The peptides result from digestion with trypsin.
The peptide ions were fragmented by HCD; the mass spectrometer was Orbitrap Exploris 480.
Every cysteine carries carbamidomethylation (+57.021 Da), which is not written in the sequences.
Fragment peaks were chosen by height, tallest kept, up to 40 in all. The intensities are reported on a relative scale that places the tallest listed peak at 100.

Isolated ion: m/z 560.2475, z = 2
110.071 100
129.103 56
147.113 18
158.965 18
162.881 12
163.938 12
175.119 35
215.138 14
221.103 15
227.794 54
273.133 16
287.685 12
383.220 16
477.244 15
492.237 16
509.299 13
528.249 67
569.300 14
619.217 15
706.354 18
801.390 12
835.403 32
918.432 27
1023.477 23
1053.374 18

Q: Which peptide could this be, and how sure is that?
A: HM(ox)EHWAHR, 99%

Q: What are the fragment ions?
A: 110.071 = Imm-H, 175.119 = y(1), 221.103 = b(2)-CH4SO, 383.220 = y(3), 569.300 = y(4), 706.354 = y(5), 835.403 = y(6)

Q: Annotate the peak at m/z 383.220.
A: What appears at m/z 383.220 is y(3), namely the last 3 residues (AHR), charge 1+.